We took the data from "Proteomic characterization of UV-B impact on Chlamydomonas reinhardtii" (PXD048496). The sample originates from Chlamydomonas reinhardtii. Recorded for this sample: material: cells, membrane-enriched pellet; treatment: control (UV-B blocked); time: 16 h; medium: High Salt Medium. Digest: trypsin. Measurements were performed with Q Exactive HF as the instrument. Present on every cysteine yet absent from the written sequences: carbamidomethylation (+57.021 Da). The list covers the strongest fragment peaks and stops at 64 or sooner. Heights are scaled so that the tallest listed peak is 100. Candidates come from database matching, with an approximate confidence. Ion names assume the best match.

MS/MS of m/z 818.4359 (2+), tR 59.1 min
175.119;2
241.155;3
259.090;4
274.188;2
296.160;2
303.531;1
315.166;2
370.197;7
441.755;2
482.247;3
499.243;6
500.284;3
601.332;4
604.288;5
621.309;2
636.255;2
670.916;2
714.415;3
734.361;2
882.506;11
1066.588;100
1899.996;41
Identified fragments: 175.119 (y1), 274.188 (y2), 500.284 (y4), 601.332 (y5), 714.415 (y6), 882.506 (y8), 441.755 (y8^2+), 1066.588 (y10), 241.155 (b2), 370.197 (b3), 499.243 (b4)
Candidate: (fo)-LVEEAPSPALTPEVR [0.90]
Modifications: formylation on the N-terminus; Molecular formula: C72H118N18O25; Calculated monoisotopic mass: 1634.8516 Da; Precursor error: +3.5 ppm; Explained intensity: 69%; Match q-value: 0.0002; Organism: Chlamydomonas reinhardtii